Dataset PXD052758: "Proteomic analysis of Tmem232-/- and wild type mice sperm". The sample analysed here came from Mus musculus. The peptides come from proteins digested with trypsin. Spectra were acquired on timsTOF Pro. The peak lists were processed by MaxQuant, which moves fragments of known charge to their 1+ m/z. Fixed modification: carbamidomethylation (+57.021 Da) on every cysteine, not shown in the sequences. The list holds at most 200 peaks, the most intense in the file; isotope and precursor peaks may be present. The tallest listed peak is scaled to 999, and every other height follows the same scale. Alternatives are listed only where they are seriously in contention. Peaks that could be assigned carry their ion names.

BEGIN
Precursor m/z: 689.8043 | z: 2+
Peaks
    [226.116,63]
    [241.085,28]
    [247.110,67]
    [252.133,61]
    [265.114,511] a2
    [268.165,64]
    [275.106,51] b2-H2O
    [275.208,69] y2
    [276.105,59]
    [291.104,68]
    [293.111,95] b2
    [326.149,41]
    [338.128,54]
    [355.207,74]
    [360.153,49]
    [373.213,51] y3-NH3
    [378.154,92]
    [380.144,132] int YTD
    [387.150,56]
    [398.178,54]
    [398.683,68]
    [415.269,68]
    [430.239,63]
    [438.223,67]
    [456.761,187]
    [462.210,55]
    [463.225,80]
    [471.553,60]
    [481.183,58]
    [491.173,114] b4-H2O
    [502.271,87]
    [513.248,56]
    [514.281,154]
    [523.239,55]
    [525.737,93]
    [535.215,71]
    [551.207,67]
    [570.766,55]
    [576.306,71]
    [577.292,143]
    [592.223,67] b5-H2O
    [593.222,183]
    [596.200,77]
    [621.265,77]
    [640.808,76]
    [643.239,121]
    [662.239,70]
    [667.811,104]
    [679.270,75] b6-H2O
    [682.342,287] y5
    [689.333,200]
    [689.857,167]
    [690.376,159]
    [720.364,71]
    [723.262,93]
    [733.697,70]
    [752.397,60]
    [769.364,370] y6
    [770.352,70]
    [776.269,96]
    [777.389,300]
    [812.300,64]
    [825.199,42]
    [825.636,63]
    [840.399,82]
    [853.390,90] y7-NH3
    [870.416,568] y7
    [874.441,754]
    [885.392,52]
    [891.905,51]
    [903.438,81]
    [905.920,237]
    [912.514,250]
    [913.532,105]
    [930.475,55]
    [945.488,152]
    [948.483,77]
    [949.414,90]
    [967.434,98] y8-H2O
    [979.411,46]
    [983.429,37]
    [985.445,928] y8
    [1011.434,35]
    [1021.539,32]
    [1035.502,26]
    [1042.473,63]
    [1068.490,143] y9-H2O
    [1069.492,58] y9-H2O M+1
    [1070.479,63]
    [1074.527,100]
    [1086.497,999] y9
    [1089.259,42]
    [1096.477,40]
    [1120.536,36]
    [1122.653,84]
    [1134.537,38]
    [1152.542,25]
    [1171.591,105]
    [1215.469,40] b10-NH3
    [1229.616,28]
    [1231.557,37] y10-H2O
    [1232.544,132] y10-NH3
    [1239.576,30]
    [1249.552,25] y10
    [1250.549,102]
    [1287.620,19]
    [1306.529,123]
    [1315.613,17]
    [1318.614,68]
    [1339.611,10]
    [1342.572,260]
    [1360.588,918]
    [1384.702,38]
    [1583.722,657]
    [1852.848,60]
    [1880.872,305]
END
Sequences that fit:
1. EYTDTSYEDKK (99%)
Chemical formula: C59H87N13O25
Precursor mass error: +0.3 ppm
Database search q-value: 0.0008
Precursor neutral mass: 1377.594 Da